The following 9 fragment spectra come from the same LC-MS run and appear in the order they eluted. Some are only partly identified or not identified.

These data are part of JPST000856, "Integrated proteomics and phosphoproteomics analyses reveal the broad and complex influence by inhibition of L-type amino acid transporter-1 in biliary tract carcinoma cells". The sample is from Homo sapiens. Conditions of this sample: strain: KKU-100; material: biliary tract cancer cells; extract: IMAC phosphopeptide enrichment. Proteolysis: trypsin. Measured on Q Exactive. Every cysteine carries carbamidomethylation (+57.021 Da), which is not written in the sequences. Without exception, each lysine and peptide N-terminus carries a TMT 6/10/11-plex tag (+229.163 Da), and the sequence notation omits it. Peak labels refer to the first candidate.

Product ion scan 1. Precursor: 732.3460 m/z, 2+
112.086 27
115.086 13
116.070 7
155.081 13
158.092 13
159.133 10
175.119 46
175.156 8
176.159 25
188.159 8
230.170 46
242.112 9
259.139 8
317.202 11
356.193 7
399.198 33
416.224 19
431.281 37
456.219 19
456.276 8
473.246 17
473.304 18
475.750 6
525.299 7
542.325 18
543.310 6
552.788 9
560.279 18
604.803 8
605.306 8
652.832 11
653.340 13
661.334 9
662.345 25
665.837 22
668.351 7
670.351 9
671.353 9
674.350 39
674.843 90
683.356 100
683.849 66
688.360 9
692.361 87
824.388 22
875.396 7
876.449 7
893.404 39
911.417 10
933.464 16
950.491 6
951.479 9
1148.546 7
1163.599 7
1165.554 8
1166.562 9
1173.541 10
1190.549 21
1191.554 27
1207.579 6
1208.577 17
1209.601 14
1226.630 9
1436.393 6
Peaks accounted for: 175.12 (y1 +R), 416.22 (y4 +PGS), 473.25 (y5 +G), 560.28 (y6 +S), 824.39 (y8 +YT), 317.20 (b1 +S), 473.30 (b2 +R), 158.09 (y1-NH3), 399.20 (y4-NH3), 456.22 (y5-NH3), 893.40 (y9-H3PO4), 456.28 (b2-NH3), 542.33 (b3-H3PO4), 950.49 (b7-H3PO4), 475.75 (b7-H3PO4^2), 552.79 (b9-H3PO4^2), 683.36 (precursor-H3PO4^2), 242.11 (int SGP), 112.09 (imm. R-NH3), 230.17 (whole tag)
First choice: SRS[Phospho]YTSGPGSR
Confidence: secure
Lower-ranked matches: none

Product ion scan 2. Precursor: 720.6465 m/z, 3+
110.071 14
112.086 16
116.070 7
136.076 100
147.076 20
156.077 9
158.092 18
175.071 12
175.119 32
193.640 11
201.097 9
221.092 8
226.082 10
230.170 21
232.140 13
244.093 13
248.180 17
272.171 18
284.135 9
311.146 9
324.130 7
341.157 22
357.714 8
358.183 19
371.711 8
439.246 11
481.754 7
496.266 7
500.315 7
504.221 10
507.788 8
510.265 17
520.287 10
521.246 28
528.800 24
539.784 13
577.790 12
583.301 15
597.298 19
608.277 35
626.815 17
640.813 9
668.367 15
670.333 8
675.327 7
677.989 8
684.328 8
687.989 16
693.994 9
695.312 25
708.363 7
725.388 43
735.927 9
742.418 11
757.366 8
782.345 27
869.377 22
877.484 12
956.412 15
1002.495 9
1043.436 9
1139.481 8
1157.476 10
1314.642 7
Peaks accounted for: 175.12 (y1 +R), 232.14 (y2 +G), 193.64 (b1^2 +R), 500.32 (b2 +N), 742.42 (b5 +QGG), 371.71 (b5^2), 481.75 (b7^2 +YG), 510.27 (b8^2 +G), 597.30 (b10^2 +SS), 640.81 (b11^2 +S), 684.33 (b12^2 +S), 158.09 (y1-NH3), 358.18 (y4-H3PO4), 521.25 (y5-H3PO4), 608.28 (y6-H3PO4), 695.31 (y7-H3PO4), 782.35 (y8-H3PO4), 869.38 (y9-H3PO4), 956.41 (y10-H3PO4), 1043.44 (y11-H3PO4), 1157.48 (y13-H3PO4), 668.37 (b4-NH3), 725.39 (b5-NH3), 1002.50 (b8-NH3), 675.33 (b12-H2O^2), 687.99 (precursor-H3PO4^3), 147.08 (int SS-CO), 175.07 (int SS), 221.09 (int GY), 112.09 (imm. R-NH3), 136.08 (imm. Y), 230.17 (whole tag)
First choice: RNQGGYGGSSSSSSYGS[Phospho]GR
Confidence: secure
Lower-ranked matches: none

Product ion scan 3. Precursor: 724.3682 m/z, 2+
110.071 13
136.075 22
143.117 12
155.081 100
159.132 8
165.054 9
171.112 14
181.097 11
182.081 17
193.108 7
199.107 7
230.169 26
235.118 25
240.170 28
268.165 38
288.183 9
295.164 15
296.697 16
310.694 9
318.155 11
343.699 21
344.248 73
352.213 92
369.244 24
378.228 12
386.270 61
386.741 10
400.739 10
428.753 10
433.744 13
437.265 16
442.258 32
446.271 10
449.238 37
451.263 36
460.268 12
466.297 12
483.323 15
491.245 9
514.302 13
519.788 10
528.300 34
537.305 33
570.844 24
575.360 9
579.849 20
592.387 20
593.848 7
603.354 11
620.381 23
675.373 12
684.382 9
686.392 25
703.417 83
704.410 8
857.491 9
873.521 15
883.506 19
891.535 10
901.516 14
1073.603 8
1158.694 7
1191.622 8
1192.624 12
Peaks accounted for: 182.08 (y1 +Y), 295.16 (y2 +I), 449.24 (y4 +PG), 386.27 (b1 +R), 483.32 (b2 +P), 620.38 (b3 +H), 466.30 (b2-NH3), 603.35 (b3-NH3), 703.42 (b4-H3PO4), 400.74 (b5-H3PO4^2), 901.52 (b6-H3PO4), 451.26 (b6-H3PO4^2), 491.25 (b6-H2O^2), 528.30 (b8-H3PO4^2), 592.39 (a3), 675.37 (precursor-H3PO4^2), 268.17 (int PGI), 110.07 (imm. H), 136.08 (imm. Y), 230.17 (whole tag)
First choice: RPHT[Phospho]PTPGIY
Confidence: secure
Lower-ranked matches: none

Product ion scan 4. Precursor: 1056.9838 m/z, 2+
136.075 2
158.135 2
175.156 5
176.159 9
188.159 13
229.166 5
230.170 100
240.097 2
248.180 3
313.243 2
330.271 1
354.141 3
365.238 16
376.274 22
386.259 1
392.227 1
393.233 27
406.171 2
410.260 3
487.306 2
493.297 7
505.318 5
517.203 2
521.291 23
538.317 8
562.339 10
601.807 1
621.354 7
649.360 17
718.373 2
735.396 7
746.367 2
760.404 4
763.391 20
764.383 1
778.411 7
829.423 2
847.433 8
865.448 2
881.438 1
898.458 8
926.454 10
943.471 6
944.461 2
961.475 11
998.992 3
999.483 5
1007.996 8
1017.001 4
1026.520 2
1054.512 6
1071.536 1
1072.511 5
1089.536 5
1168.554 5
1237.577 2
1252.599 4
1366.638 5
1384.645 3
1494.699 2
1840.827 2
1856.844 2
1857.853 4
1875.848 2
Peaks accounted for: 376.27 (y1 +K), 505.32 (y2 +E), 562.34 (y3 +G), 778.41 (y5 +ES), 393.23 (b1 +Y), 521.29 (b2 +Q), 763.39 (b4 +QN), 926.45 (b5 +Y), 1054.51 (b6 +Q), 1168.55 (b7 +N), 487.31 (y2-H2O), 760.40 (y5-H2O), 847.43 (y6-H3PO4), 961.48 (y7-H3PO4), 1089.54 (y8-H3PO4), 1252.60 (y9-H3PO4), 1494.70 (y11-H3PO4), 746.37 (b4-NH3), 1237.58 (b8-H3PO4), 365.24 (a1), 493.30 (a2), 621.35 (a3), 735.40 (a4), 898.46 (a5), 1026.52 (a6), 1008.00 (precursor-H3PO4^2), 406.17 (int QNY), 136.08 (imm. Y), 230.17 (whole tag)
First choice: YQQNYQNS[Phospho]ESGEK
Confidence: probable
Lower-ranked matches: none

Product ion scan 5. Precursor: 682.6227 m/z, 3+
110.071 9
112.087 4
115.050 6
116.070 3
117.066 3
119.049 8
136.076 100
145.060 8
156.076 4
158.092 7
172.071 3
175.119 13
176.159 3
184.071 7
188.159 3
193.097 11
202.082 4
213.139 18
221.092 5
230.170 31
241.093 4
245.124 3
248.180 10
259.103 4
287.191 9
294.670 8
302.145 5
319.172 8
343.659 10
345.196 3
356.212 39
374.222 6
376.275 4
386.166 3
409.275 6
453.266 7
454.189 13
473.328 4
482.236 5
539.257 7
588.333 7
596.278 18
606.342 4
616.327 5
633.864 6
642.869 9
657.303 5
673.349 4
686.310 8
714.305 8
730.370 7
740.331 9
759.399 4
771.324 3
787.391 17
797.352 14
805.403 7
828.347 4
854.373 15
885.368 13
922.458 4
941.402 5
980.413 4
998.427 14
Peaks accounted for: 175.12 (y1 +R), 319.17 (y3 +GS), 482.24 (y4 +Y), 539.26 (y5 +G), 596.28 (y6 +G), 740.33 (y8 +GS), 797.35 (y9 +G), 854.37 (y10 +G), 941.40 (y11 +S), 998.43 (y12 +G), 287.19 (b1 +G), 454.19 (b2 +S[Phospho]), 714.31 (b4 +PY), 771.32 (b5 +G), 828.35 (b6 +G), 885.37 (b7 +G), 158.09 (y1-NH3), 245.12 (y2-NH3), 302.15 (y3-NH3), 980.41 (y12-H2O), 356.21 (b2-H3PO4), 453.27 (b3-H3PO4), 616.33 (b4-H3PO4), 673.35 (b5-H3PO4), 730.37 (b6-H3PO4), 787.39 (b7-H3PO4), 686.31 (a4), 115.05 (int GG), 117.07 (int GS-CO), 145.06 (int GS), 172.07 (int GGG), 184.07 (int GSG-H2O), 193.10 (int YG-CO), 202.08 (int GSG), 221.09 (int YG), 259.10 (int GSGG), 112.09 (imm. R-NH3), 136.08 (imm. Y), 230.17 (whole tag)
First choice: GS[Phospho]PYGGGYGSGGGSGGYGSR
Confidence: secure
Lower-ranked matches: none

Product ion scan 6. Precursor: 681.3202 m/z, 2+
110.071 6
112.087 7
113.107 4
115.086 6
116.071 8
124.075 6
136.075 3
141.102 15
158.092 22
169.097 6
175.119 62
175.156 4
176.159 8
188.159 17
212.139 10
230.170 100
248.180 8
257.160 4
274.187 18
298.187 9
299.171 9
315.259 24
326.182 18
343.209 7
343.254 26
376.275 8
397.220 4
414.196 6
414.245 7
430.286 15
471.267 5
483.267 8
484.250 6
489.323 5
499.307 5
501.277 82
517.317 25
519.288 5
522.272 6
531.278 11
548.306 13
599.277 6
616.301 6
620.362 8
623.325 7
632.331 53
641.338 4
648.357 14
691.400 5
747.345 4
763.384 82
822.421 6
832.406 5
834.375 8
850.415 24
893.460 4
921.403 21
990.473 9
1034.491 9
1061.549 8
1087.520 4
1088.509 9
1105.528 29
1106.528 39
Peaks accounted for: 175.12 (y1 +R), 274.19 (y2 +V), 343.25 (b1 +L), 430.29 (b2 +S), 517.32 (b3 +S), 648.36 (b4 +M), 763.38 (b5 +D), 850.42 (b6 +S), 158.09 (y1-NH3), 257.16 (y2-NH3), 343.21 (y3-H3PO4), 414.25 (y4-H3PO4), 501.28 (y5-H3PO4), 616.30 (y6-H3PO4), 747.35 (y7-H3PO4), 834.38 (y8-H3PO4), 921.40 (y9-H3PO4), 499.31 (b3-H2O), 832.41 (b6-H2O), 990.47 (b8-H3PO4), 315.26 (a1), 489.32 (a3), 620.36 (a4), 822.42 (a6), 632.33 (precursor-H3PO4^2), 112.09 (imm. R-NH3), 230.17 (whole tag)
First choice: LSSMDSAS[Phospho]VR
Confidence: secure
Lower-ranked matches: none

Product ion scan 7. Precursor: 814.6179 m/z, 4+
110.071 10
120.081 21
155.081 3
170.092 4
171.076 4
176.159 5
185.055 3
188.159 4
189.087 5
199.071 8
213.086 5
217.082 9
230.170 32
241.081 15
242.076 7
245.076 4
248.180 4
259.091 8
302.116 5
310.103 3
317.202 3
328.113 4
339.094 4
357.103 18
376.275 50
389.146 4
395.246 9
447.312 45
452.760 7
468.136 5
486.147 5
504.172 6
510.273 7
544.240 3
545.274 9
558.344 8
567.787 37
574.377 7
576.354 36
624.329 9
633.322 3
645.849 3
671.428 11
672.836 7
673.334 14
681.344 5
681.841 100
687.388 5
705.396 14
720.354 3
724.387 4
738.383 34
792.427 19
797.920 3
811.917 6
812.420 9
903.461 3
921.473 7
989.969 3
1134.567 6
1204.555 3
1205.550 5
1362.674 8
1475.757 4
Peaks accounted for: 376.28 (y1 +K), 447.31 (y2 +A), 576.35 (y3 +E), 705.40 (y4 +E), 792.43 (y5 +S), 921.47 (y6 +E), 317.20 (b1 +S), 395.25 (b3^2 +KD), 452.76 (b4^2 +D), 510.27 (b5^2 +D), 1134.57 (b6 +D), 567.79 (b6^2), 624.33 (b7^2 +I), 1362.67 (b8 +D), 681.84 (b8^2), 1475.76 (b9 +L), 738.38 (b9^2), 811.92 (b10^2 +F), 558.34 (y3-H2O), 687.39 (y4-H2O), 903.46 (y6-H2O), 672.84 (b8-H2O^2), 673.33 (b8-NH3^2), 989.97 (b14-H3PO4^2), 189.09 (int ES-CO), 199.07 (int ES-H2O), 217.08 (int ES), 241.08 (int EE-H2O), 245.08 (int DE), 259.09 (int EE), 120.08 (imm. F), 230.17 (whole tag), 812.42 (b10^2+i)
First choice: SKDDDDIDLFGS[Phospho]DDEEESEEAK
Confidence: secure
Lower-ranked matches: none

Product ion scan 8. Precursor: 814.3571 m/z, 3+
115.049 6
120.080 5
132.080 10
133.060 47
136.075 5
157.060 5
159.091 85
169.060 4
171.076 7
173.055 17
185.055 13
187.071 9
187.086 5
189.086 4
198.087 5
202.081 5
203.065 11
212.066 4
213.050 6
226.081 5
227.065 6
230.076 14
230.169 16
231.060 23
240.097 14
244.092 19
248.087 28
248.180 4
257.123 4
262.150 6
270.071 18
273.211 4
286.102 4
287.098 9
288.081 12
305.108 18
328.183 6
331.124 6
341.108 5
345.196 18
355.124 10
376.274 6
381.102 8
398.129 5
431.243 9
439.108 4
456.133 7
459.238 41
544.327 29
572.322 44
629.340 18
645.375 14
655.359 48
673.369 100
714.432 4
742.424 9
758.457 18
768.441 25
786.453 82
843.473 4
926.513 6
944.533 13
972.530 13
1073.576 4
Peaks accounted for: 345.20 (b1 +D), 459.24 (b2 +N), 572.32 (b3 +L), 673.37 (b4 +T), 786.45 (b5 +L), 972.53 (b6 +W), 1073.58 (b7 +T), 655.36 (b4-H2O), 768.44 (b5-H2O), 431.24 (a2), 544.33 (a3), 645.38 (a4), 758.46 (a5), 944.53 (a6), 169.06 (int GE-H2O), 171.08 (int TS-H2O), 185.06 (int SD-H2O), 187.07 (int GE), 189.09 (int TS), 203.07 (int SD), 331.12 (int DSAG), 159.09 (imm. W), 230.17 (whole tag)
First choice: DNLTLWTSDSAGEECDAAEGA
Confidence: probable
Lower-ranked matches: none

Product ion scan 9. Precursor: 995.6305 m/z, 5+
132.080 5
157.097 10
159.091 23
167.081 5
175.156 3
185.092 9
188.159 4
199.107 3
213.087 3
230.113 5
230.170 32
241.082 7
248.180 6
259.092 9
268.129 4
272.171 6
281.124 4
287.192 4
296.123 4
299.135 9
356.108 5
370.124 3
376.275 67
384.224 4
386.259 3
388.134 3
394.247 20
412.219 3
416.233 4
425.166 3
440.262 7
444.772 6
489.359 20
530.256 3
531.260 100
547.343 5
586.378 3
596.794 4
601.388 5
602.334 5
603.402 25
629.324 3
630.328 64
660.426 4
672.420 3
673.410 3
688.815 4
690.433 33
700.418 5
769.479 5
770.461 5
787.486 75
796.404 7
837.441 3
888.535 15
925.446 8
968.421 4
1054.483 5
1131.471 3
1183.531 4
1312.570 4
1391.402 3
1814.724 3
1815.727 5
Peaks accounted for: 376.28 (y1 +K), 489.36 (y2 +I), 603.40 (y3 +N), 690.43 (y4 +S), 787.49 (y5 +P), 394.25 (y5^2), 888.54 (y6 +T), 444.77 (y6^2), 287.19 (b1 +G), 416.23 (b2 +E), 531.26 (b3 +D), 630.33 (b4 +V), 586.38 (y3-NH3), 672.42 (y4-H2O), 673.41 (y4-NH3), 769.48 (y5-H2O), 770.46 (y5-NH3), 796.40 (b6-H3PO4), 925.45 (b7-H3PO4), 1054.48 (b8-H3PO4), 1183.53 (b9-H3PO4), 1312.57 (b10-H3PO4), 1814.72 (b14-H3PO4), 602.33 (a4), 157.10 (int PS-CO), 167.08 (int PS-H2O), 185.09 (int PS), 199.11 (int TP), 241.08 (int EE-H2O), 259.09 (int EE), 281.12 (int PSN-H2O), 299.14 (int PSN), 370.12 (int EEE-H2O), 388.13 (int EEE), 412.22 (int PSNI), 159.09 (imm. W), 230.17 (whole tag), 1815.73 (b14-H3PO4+i)
First choice: GEDVPS[Phospho]EEEEEEEN[Deamidated]GFEDRKDDS[Phospho]DDDGGGWITPSNIK
Confidence: favoured
Lower-ranked matches: GEDVPS[Phospho]EEEEEEENGFEDRKDDS[Phospho]DDDGGGWITPSNIK with an M+1 precursor [outside chance]
Either deamidation, or the instrument picked a heavier isotope.